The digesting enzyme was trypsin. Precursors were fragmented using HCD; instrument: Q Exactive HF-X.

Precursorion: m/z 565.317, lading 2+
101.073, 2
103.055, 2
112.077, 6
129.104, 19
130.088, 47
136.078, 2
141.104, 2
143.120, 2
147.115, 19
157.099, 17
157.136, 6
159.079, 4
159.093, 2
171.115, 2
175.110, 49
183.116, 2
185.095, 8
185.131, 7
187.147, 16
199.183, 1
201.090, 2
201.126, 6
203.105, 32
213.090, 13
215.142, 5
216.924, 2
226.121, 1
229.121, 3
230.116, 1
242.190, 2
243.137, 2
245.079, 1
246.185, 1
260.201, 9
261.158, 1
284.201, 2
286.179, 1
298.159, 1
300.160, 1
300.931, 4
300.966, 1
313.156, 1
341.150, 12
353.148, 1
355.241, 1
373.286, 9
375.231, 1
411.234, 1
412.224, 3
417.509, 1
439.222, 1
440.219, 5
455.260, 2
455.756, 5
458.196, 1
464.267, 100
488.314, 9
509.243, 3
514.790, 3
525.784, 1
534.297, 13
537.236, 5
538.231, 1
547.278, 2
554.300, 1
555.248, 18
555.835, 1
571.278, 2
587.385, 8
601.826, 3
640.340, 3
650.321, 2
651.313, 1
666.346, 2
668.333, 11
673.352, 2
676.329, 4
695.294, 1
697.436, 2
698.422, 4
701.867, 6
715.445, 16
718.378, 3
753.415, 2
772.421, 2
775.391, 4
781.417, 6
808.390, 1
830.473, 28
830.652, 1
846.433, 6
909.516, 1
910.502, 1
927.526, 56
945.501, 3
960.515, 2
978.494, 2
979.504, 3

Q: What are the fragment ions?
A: y1 +K = 147.12, y2 +L = 260.20, y3 +I = 373.29, y4 +D = 488.31, y5 +V = 587.39, y6 +Q = 715.45, y7 +D = 830.47, y8 +P = 927.53, y8(2+) = 464.27, y9(2+) +T = 514.79, b2 +TT = 203.11, b3 +P = 300.16, y1-H2O = 129.10, y1-NH3 = 130.09, y2-H2O = 242.19, y6-H2O = 697.44, y6-NH3 = 698.42, y8-H2O = 909.52, y8-NH3 = 910.50, y8-H2O(2+) = 455.26, y8-NH3(2+) = 455.76, b2-H2O = 185.10, a2 = 175.11, int. DI-CO = 201.13, int. PD = 213.09, int. DI = 229.12, int. PDQ = 341.15, int. PDQV = 440.22, int. DQVD = 458.20, int. PDQVD = 555.25, int. PDQVDI = 668.33, imm(Q) = 101.07

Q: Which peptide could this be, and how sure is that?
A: TTPDQVDILK 99%
Another precursor seems to contribute: ALVAVEGDIDK, 2+, precursor 565.32. Ions: b2 = 185.13, b3 = 284.20, b4 = 355.24, y3 = 375.23, y5 = 547.28, y6 = 676.33, y7 = 775.39, y8 = 846.43, y9 = 945.50